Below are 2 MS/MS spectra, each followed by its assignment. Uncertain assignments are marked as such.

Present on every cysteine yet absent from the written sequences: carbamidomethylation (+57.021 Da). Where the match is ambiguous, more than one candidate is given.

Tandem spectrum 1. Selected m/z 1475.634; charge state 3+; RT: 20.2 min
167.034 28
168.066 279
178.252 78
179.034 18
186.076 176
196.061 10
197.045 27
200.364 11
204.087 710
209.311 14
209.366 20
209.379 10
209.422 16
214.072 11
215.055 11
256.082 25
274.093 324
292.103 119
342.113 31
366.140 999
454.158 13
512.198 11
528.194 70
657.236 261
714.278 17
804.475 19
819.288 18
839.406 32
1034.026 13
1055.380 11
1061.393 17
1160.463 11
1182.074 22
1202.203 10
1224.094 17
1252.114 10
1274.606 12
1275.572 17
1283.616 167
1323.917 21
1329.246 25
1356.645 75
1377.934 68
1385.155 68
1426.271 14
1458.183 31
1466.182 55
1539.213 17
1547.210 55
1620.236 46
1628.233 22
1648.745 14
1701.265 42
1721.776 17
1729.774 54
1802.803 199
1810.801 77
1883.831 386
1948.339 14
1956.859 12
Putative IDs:
* LAGKPTHVN(HexNAc4Hex5Fuc1NeuAc1)VSVVM(ox)AEVDGTCY isolated at M+2 90%
Explained intensity: 71%
What each peak is: 342.113 is y2 +CY | 714.278 is y6 | 1061.393 is y9 +M(ox)AE | 1160.463 is y10 +V | 804.475 is b8 | 168.066 is oxonium HexNAc-2H2O | 186.076 is oxonium HexNAc-H2O | 204.087 is oxonium HexNAc | 274.093 is oxonium NeuAc-H2O | 292.103 is oxonium NeuAc | 366.140 is oxonium HexHexNAc | 512.198 is oxonium HexHexNAcFuc | 528.194 is oxonium Hex2HexNAc | 657.236 is oxonium HexHexNAcNeuAc | 1182.074 is Y0 2+ | 1283.616 is Y1 2+ | 1356.645 is Y1+Fuc 2+ | 1385.155 is Y2 2+ | 1458.183 is Y2+Fuc 2+ | 1466.182 is Y3 2+ | 1547.210 is Y4 2+ | 1628.233 is Y5 2+

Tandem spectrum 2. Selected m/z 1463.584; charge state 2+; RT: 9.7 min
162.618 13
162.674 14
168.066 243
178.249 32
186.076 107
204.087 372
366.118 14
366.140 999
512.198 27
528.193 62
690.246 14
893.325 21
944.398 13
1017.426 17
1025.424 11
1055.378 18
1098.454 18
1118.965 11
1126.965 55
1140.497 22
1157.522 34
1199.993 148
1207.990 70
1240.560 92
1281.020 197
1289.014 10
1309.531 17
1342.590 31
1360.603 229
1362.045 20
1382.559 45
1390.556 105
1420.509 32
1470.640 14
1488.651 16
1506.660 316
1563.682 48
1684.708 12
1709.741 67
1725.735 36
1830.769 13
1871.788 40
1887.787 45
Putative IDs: unidentified

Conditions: Biological source: Homo sapiens. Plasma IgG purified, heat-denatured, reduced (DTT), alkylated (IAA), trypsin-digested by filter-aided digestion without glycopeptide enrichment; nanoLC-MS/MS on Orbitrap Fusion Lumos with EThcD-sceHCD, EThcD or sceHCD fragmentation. Protease: trypsin. The instrument in this experiment was Orbitrap Fusion Lumos; ions were fragmented by HCD.